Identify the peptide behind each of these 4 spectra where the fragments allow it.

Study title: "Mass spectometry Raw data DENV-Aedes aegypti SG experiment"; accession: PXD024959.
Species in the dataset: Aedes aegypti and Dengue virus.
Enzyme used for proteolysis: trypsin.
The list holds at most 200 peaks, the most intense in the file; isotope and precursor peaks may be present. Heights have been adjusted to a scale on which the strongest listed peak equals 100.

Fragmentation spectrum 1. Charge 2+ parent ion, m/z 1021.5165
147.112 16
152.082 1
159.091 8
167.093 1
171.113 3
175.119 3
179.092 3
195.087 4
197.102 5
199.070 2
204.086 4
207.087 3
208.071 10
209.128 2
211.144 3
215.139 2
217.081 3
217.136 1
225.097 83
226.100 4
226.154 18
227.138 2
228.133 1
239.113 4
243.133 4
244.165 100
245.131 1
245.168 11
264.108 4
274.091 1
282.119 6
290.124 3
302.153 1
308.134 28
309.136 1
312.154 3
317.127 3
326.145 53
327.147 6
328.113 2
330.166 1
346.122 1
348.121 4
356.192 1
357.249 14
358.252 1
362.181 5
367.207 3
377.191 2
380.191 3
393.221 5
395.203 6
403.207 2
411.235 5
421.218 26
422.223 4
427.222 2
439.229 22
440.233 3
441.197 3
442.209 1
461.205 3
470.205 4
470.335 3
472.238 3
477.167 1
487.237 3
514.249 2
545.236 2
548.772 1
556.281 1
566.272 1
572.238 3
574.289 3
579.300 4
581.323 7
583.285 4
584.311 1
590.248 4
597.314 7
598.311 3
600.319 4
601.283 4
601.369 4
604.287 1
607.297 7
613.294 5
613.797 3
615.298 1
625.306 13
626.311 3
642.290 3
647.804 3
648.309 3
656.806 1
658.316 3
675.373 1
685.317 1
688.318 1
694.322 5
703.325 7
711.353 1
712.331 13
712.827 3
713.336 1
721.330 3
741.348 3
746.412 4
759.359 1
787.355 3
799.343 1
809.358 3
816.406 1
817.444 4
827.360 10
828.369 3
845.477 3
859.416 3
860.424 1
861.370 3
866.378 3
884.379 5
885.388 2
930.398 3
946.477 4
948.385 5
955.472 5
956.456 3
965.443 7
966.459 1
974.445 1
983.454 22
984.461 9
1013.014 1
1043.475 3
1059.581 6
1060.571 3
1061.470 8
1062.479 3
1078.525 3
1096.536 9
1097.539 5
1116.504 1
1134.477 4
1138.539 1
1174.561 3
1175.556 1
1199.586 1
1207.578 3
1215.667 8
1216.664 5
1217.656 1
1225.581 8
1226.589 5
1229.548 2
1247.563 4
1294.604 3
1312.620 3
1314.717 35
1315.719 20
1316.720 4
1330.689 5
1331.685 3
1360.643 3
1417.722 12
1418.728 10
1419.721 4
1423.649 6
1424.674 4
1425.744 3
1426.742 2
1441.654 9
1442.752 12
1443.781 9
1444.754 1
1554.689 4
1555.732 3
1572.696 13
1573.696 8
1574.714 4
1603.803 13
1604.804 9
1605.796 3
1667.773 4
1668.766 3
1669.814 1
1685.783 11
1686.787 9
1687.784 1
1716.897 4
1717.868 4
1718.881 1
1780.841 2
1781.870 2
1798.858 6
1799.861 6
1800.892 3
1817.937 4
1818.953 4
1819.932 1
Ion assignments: 147.112 [y1], 159.091 [immonium W], 197.102 [a2], 199.070 [internal ES-H2O], 207.087 [b2-H2O], 211.144 [internal IP], 215.139 [internal TL], 217.081 [internal ES], 217.136 [internal MI-CO], 225.097 [b2], 226.100 [b2 isotope], 226.154 [y2-H2O], 227.138 [y2-NH3], 239.113 [internal HT], 243.133 [internal LE], 244.165 [y2], 245.131 [internal MI], 245.168 [y2 isotope], 308.134 [b3-H2O], 309.136 [b3-H2O isotope], 312.154 [internal LES-H2O], 326.145 [b3], 327.147 [b3 isotope], 328.113 [internal ESE-H2O], 330.166 [internal LES], 346.122 [internal ESE], 348.121 [internal SEM], 357.249 [y3], 358.252 [y3 isotope], 411.235 [a4], 421.218 [b4-H2O], 422.223 [b4-H2O isotope], 439.229 [b4], 440.233 [b4 isotope], 461.205 [internal SEMI], 470.335 [y4], 477.167 [internal ESEM], 548.772 [b10++], 597.314 [a5], 601.369 [y5], 604.287 [b11-H2O++], 607.297 [b5-H2O], 613.294 [b11++], 613.797 [b11++ isotope], 625.306 [b5], 626.311 [b5 isotope], 647.804 [b12-H2O++], 648.309 [b12-H2O++ isotope], 656.806 [b12++], 694.322 [b6-H2O], 712.331 [b6], 713.336 [b6 isotope], 721.330 [b13++], 809.358 [b7-H2O], 817.444 [y7], 827.360 [b7], 828.369 [b7 isotope], 866.378 [b8-H2O], 884.379 [b8], 885.388 [b8 isotope], 946.477 [y8], 965.443 [b9-H2O], 983.454 [b9], 984.461 [b9 isotope], 1013.014 [parent-NH3++], 1059.581 [y9], 1078.525 [b10-H2O], 1096.536 [b10], 1097.539 [b10 isotope], 1207.578 [b11-H2O], 1215.667 [y11], 1216.664 [y11 isotope], 1225.581 [b11], 1226.589 [b11 isotope], 1294.604 [b12-H2O], 1312.620 [b12], 1330.689 [y12], 1331.685 [y12 isotope], 1417.722 [y13], 1418.728 [y13 isotope], 1419.721 [y13 2nd isotope], 1423.649 [b13-H2O], 1441.654 [b13], 1554.689 [b14-H2O], 1572.696 [b14], 1573.696 [b14 isotope], 1603.803 [y14], 1604.804 [y14 isotope], 1605.796 [y14 2nd isotope], 1667.773 [b15-H2O], 1668.766 [b15-H2O isotope], 1685.783 [b15], 1686.787 [b15 isotope], 1687.784 [b15 2nd isotope], 1716.897 [y15], 1780.841 [b16-H2O], 1798.858 [b16], 1799.861 [b16 isotope], 1800.892 [y16-NH3], 1817.937 [y16], 1818.953 [y16 isotope]
Ranking:
  SHTLWSN(+0.98)GVLESEMIIPK (confidence 99%)
Molecular formula: C91H144N22O29S

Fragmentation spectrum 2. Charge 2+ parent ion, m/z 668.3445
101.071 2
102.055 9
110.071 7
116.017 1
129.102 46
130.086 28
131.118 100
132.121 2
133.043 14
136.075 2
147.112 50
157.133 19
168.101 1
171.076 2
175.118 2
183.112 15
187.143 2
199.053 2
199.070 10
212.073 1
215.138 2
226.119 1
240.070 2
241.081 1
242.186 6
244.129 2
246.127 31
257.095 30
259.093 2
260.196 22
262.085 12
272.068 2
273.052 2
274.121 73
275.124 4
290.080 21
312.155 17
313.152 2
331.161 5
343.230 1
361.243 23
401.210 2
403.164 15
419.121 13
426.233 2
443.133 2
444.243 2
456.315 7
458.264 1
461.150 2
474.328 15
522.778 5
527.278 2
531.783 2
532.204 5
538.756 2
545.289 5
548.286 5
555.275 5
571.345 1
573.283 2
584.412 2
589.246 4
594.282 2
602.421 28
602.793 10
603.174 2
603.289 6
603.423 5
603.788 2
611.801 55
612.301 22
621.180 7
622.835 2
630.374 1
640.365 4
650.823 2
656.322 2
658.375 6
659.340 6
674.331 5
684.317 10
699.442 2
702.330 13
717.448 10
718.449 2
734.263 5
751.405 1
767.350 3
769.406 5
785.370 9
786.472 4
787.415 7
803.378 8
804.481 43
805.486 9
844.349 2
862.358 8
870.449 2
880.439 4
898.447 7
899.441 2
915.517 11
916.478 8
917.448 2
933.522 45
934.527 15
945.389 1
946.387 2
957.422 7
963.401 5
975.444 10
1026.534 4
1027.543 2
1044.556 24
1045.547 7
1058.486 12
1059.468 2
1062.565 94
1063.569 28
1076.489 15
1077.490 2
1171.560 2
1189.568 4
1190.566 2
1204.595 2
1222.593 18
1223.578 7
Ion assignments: 102.055 [immonium E], 129.102 [y1-H2O], 130.086 [y1-NH3], 133.043 [immonium C(cam)], 147.112 [y1], 187.143 [internal LT-CO], 215.138 [internal LT], 241.081 [internal EE-H2O], 242.186 [y2-H2O], 244.129 [internal DK], 246.127 [a2], 259.093 [internal EE], 260.196 [y2], 262.085 [internal C(+57.02)E-CO], 272.068 [internal C(+57.02)E-H2O], 274.121 [b2], 275.124 [b2 isotope], 290.080 [internal C(+57.02)E], 313.152 [internal SDK-H2O], 331.161 [internal SDK], 343.230 [y3-H2O], 361.243 [y3], 403.164 [b3], 419.121 [internal C(+57.02)EE], 444.243 [internal SDKL], 456.315 [y4-H2O], 458.264 [y8-H2O++], 461.150 [internal EESD], 474.328 [y4], 522.778 [y9-H2O++], 531.783 [y9++], 532.204 [b4], 584.412 [y5-H2O], 602.421 [y5], 602.793 [y10-H2O++], 611.801 [y10++], 612.301 [y10++ isotope], 659.340 [parent-H2O++], 699.442 [y6-H2O], 717.448 [y6], 718.449 [y6 isotope], 734.263 [b6], 786.472 [y7-H2O], 804.481 [y7], 805.486 [y7 isotope], 844.349 [b7-H2O], 862.358 [b7], 915.517 [y8-H2O], 933.522 [y8], 934.527 [y8 isotope], 957.422 [b8-H2O], 975.444 [b8], 1044.556 [y9-H2O], 1058.486 [b9-H2O], 1059.468 [b9-NH3], 1062.565 [y9], 1063.569 [y9 isotope], 1076.489 [b9], 1077.490 [b9 isotope], 1171.560 [b10-H2O], 1189.568 [b10], 1190.566 [b10 isotope], 1204.595 [y10-H2O], 1222.593 [y10]
Ranking:
  LC(+57.02)EESDKLTLK (confidence 75%)

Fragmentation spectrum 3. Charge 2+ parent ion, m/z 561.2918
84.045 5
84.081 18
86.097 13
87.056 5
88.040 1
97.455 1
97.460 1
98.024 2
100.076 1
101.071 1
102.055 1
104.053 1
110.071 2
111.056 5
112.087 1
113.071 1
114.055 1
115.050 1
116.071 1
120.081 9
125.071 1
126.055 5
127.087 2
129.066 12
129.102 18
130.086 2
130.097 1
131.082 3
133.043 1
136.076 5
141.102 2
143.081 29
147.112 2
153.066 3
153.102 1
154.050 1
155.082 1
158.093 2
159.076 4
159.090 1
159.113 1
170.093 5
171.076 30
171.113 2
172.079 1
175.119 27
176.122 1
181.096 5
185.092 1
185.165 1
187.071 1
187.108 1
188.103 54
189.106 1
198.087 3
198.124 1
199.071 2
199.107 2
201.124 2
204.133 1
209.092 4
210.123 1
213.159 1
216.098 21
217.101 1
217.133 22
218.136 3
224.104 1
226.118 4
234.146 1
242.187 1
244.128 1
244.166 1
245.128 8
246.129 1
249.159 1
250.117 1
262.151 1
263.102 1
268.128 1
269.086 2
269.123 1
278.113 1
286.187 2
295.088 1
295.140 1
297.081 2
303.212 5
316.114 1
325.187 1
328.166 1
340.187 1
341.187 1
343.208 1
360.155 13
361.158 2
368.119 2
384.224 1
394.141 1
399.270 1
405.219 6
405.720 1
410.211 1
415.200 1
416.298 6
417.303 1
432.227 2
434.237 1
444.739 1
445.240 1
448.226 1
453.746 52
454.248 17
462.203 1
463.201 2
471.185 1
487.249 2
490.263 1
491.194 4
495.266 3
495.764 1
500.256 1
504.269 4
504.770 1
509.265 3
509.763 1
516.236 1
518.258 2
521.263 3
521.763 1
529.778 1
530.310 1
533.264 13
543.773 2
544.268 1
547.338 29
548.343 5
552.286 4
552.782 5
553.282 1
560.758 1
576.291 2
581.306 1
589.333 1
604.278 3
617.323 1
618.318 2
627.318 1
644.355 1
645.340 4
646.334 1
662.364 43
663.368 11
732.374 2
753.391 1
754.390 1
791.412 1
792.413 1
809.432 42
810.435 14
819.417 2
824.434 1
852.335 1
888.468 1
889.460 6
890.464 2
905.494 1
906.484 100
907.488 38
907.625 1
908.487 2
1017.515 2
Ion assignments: 84.081 [immonium K-NH3], 86.097 [immonium L/I], 87.056 [a1], 104.053 [immonium M], 112.087 [immonium R-NH3], 120.081 [immonium F], 158.093 [y1-NH3], 171.113 [internal TP-CO], 175.119 [y1], 176.122 [y1 isotope], 181.096 [internal TP-H2O], 188.103 [a2], 189.106 [a2 isotope], 198.087 [b2-H2O], 199.071 [b2-NH3], 199.107 [internal TP], 216.098 [b2], 217.101 [b2 isotope], 217.133 [internal PF-CO], 218.136 [internal PF-CO isotope], 242.187 [internal LK], 245.128 [internal PF], 246.129 [internal PF isotope], 263.102 [internal FN(+0.98)], 286.187 [y2-NH3], 295.140 [b3-H2O], 303.212 [y2], 360.155 [internal PFN(+0.98)], 361.158 [internal PFN(+0.98) isotope], 394.141 [internal FN(+0.98)M], 399.270 [y3-NH3], 405.219 [y6++], 405.720 [y6++ isotope], 416.298 [y3], 417.303 [y3 isotope], 453.746 [y7++], 454.248 [y7++ isotope], 491.194 [internal PFN(+0.98)M], 495.266 [y8-H2O++], 495.764 [y8-H2O++ isotope], 504.269 [y8++], 504.770 [y8++ isotope], 530.310 [y4-NH3], 547.338 [y4], 548.343 [y4 isotope], 552.286 [parent-H2O++], 552.782 [parent-NH3++], 553.282 [parent-NH3++ isotope], 604.278 [internal PFN(+0.98)ML], 645.340 [y5-NH3], 662.364 [y5], 663.368 [y5 isotope], 732.374 [internal PFN(+0.98)MLK], 792.413 [y6-NH3], 809.432 [y6], 810.435 [y6 isotope], 889.460 [y7-NH3], 890.464 [y7-NH3 isotope], 906.484 [y7], 907.488 [y7 isotope], 908.487 [y7 2nd isotope]
Ranking:
  NTPFN(+0.98)MLKR (confidence 99%)
Molecular formula: C49H80N14O14S

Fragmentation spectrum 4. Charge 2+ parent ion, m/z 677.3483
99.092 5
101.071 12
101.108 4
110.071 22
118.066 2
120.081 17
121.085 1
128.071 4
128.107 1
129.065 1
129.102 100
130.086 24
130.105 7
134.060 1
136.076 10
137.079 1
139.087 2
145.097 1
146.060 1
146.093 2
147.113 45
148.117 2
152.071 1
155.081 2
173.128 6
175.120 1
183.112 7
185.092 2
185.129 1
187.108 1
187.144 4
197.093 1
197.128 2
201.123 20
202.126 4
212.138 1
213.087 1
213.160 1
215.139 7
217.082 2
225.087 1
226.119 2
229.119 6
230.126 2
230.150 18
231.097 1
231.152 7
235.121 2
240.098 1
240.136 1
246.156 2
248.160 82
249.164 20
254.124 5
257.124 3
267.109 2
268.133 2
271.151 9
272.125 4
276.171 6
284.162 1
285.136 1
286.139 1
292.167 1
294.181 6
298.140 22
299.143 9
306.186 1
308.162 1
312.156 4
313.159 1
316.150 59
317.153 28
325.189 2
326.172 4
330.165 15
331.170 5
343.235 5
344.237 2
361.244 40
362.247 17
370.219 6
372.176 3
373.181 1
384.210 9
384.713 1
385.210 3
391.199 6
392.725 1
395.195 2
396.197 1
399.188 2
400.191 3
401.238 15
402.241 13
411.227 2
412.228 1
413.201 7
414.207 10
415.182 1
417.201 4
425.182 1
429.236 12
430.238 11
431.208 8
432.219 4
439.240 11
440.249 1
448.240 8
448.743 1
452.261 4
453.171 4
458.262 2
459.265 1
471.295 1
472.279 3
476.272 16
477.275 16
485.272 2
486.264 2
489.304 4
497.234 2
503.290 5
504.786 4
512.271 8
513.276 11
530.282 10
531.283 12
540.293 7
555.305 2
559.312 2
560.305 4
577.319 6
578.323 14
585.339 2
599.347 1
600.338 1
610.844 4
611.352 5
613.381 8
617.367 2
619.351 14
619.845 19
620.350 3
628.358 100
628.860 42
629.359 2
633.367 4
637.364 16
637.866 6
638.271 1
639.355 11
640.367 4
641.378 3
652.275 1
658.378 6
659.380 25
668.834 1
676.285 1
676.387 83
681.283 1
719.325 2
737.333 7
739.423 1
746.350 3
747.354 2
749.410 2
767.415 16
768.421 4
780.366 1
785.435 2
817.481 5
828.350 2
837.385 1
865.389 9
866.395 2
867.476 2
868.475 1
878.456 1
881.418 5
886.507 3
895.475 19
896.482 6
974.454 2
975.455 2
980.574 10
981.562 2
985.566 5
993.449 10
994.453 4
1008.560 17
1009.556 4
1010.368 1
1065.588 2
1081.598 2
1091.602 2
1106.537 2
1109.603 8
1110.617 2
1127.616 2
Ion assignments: 101.071 [immonium Q], 101.108 [immonium K], 129.102 [y1-H2O], 130.086 [y1-NH3], 130.105 [y1-H2O isotope], 147.113 [y1], 148.117 [y1 isotope], 173.128 [internal TV-CO], 183.112 [internal TV-H2O], 187.144 [internal LT-CO], 197.128 [internal LT-H2O], 201.123 [internal TV], 202.126 [internal TV isotope], 215.139 [internal LT], 230.150 [y2-H2O], 231.152 [y2-H2O isotope], 248.160 [y2], 249.164 [y2 isotope], 254.124 [b2-NH3], 257.124 [internal QQ], 271.151 [b2], 343.235 [y3-H2O], 344.237 [y3-H2O isotope], 361.244 [y3], 362.247 [y3 isotope], 370.219 [b3], 384.210 [b7-H3PO4++], 384.713 [b7-H3PO4++ isotope], 439.240 [b4-H3PO4], 448.240 [b8-H3PO4++], 448.743 [b8-H3PO4++ isotope], 471.295 [y4-H2O], 472.279 [y4-NH3], 489.304 [y4], 497.234 [b8++], 504.786 [b9-H3PO4++], 540.293 [b5-H3PO4], 555.305 [b10-H3PO4++], 599.347 [y5-H2O], 600.338 [y5-NH3], 617.367 [y5], 628.358 [parent-H3PO4++], 628.860 [parent-H3PO4++ isotope], 629.359 [parent-H3PO4++ 2nd isotope], 638.271 [b5], 639.355 [b6-H3PO4], 668.834 [parent-NH3++], 719.325 [b6-H2O], 737.333 [b6], 767.415 [b7-H3PO4], 768.421 [b7-H3PO4 isotope], 817.481 [y7], 865.389 [b7], 866.395 [b7 isotope], 886.507 [y8-H3PO4], 895.475 [b8-H3PO4], 896.482 [b8-H3PO4 isotope], 985.566 [y9-H3PO4], 993.449 [b8], 994.453 [b8 isotope], 1008.560 [b9-H3PO4], 1009.556 [b9-H3PO4 isotope], 1106.537 [b9], 1109.603 [b10-H3PO4]
Ranking:
  NRVS(+79.97)TVQQLTK (confidence 98%)
Molecular formula: C53H97N18O21P